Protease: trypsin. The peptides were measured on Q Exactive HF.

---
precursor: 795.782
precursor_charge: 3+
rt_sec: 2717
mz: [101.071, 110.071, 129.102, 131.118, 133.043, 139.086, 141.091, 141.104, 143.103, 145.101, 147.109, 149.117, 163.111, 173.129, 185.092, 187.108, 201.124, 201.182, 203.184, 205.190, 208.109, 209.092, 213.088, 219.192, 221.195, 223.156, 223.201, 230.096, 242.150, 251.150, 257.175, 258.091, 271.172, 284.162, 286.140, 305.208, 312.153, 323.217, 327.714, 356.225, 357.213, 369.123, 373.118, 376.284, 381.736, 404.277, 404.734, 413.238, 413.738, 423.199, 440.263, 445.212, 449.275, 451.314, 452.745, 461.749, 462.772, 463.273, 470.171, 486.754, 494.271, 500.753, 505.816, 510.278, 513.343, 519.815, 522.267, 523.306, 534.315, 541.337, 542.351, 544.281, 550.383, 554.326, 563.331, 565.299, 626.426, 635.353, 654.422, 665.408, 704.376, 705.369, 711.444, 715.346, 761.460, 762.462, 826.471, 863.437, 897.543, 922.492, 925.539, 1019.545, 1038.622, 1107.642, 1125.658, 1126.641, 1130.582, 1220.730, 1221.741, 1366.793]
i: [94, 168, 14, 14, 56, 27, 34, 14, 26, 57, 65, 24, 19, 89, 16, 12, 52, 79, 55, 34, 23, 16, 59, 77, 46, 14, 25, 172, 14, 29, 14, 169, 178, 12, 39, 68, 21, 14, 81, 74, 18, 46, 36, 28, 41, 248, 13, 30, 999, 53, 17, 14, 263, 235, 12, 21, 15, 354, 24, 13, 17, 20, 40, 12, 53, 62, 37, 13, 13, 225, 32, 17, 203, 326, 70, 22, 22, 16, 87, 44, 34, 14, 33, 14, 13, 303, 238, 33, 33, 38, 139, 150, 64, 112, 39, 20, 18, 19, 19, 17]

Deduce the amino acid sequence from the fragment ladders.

The precursor ion at m/z 795.782 carries charge 3+, so its neutral mass is 2384.324 Da.

y ladder (C-terminus first), start = water + proton (19.018):
y1 451.314: +432.296 = K(+304.21)
y2 550.383: +99.069 = V
y3 665.408: +115.025 = D
y4 762.462: +97.054 = P
y5 922.492: +160.030 = C(+57.02)
y6 1019.545: +97.053 = P
Going from the last y ion to the whole peptide (MH+): 1365.79 = a gap (residues unknown)

b ladder, read from the N-terminal end, beginning with a proton (1.007):
b1 404.277: +403.270 = V with the terminal +304.21
b2 541.337: +137.060 = H
b3 654.422: +113.085 = L/I
b4 711.444: +57.022 = G
b5 826.471: +115.027 = D
b6 925.539: +99.068 = V
b7 1038.622: +113.083 = L/I
b8 1125.658: +87.036 = S
b10 1366.793: +241.135 = perhaps L/I + Q (order unknown)

So far the sequence reads (itraq8)-VHLGDVLS(241.135 Da)PC(cam)PDVK(itraq8), with masses in place of the unread parts. Leu and Ile weigh the same, so both are written L.

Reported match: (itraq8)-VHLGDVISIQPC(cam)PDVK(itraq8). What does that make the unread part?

Gap 241.135 -> IQ (241.143)
Peptide mass: 2384.335 Da (calculated).

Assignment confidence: 99%
Peak identities:
imm Q 101.071
imm H 110.071
imm C(cam) 133.043
int. IS-CO 173.129
int. PD-CO 185.092
int. IS 201.124
int. PD 213.088
int. HL-CO 223.156
int. PC(cam)-CO 230.096
int. IQ 242.150
int. HL 251.150
int. PC(cam) 258.091
b2++ 271.172
int. LGD 286.140
int. PDV 312.153
b3++ 327.714
b4++ 356.225
int. C(cam)PD 373.118
a1 376.284
y4++ 381.736
b1 404.277
b5-H2O++ 404.734
b5++ 413.738
int. HLGD 423.199
y1 451.314
y5-H2O++ 452.745
y5++ 461.749
b6++ 463.273
int. PC(cam)PD 470.171
y6++ 510.278
a2 513.343
b7++ 519.815
b2 541.337
y2 550.383
b8-H2O++ 554.326
b8++ 563.331
y7-H2O++ 565.299
a3 626.426
b3 654.422
y3 665.408
b4 711.444
y4 762.462
b5 826.471
a6 897.543
y5 922.492
b6 925.539
y6 1019.545
b7 1038.622
b8-H2O 1107.642
b8 1125.658
y7-NH3 1130.582
b9-H2O 1220.730
b9-H2O 13C 1221.741
b10 1366.793